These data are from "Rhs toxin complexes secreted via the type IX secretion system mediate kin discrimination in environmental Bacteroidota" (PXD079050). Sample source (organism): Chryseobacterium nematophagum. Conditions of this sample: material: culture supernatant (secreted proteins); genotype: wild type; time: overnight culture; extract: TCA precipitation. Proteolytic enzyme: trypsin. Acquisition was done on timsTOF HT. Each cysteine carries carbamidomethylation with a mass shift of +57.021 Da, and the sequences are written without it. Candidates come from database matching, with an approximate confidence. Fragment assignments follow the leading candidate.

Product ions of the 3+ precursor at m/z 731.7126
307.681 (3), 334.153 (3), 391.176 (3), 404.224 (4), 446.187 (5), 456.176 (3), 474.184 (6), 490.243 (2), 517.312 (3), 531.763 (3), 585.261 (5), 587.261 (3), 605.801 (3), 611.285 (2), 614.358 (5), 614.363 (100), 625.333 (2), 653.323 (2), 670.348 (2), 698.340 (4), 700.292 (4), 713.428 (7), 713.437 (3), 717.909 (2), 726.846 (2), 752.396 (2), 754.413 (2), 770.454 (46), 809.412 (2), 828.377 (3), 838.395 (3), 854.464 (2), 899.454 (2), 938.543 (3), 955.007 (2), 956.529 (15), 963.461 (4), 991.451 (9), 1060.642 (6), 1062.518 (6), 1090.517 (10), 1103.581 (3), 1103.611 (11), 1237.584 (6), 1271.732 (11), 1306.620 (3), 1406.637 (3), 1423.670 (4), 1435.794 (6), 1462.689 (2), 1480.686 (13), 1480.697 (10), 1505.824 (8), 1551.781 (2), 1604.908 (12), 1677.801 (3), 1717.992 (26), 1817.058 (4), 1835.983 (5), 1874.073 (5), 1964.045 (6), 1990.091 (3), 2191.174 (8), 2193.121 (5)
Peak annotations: y3 = 404.224; y4 = 517.312; y5 = 614.363; y5²⁺ = 307.681; y6 = 713.428; y7 = 770.454; y8 = 956.529; y9 = 1103.611; y14²⁺ = 854.464; y15 = 1835.983; y17 = 1964.045; b6 = 585.261; b7 = 700.292; b8 = 828.377; b9 = 991.451; b10 = 1090.517; b11 = 1237.584; b12 = 1423.670; b13 = 1480.686; b12-NH3 = 1406.637; b13-H2O = 1462.689; a10 = 1062.518; precursor = 2193.121; internal FW = 334.153; internal FWG = 391.176; internal VFWG = 490.243
Suggested sequence: NN(+0.98)GAQVN(+0.98)KYVFWGVPITQR (prob. 75%); or N(+0.98)NGAQVN(+0.98)KYVFWGVPITQR (prob. 20%)
Observed mass: 2192.116 Da